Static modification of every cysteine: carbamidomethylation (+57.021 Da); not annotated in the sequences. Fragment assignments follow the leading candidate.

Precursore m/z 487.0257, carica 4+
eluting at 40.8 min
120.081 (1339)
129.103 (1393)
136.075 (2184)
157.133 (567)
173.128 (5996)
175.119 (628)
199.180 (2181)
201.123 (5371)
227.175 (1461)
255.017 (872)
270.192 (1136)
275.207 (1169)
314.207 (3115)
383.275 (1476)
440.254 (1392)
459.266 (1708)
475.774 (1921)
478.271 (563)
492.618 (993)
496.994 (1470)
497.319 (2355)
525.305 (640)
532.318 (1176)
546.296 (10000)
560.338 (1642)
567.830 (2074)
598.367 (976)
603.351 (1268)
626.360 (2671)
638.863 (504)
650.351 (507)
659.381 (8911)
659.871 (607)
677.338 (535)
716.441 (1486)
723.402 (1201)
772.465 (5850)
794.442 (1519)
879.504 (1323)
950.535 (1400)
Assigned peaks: 136.075 Y immonium; 199.180 a2; 227.175 b2; 440.254 y8(2+); 475.774 y9(2+); 525.305 int. PTAAAI; 532.318 y10(2+); 567.830 y11(2+); 603.351 y12(2+); 638.863 y13(2+); 650.351 b6-18; 716.441 y7; 879.504 y8; 950.535 y9
Best match: IINEPTAAAIAYGLDKKVG via the M+1 peak
ID confidence: 90%
Also possible: -
Modifications: none; Elemental formula: C88H146N22O27; Calculated monoisotopic mass: 1943.0728 Da; Cleavages seen: 8 of 18; From protein: Heat shock cognate 71 kDa protein (HSPA8, P11142); Residues: 172-190; Taxon: Homo sapiens

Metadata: Organism of origin: Homo sapiens. Fragmentation used: HCD.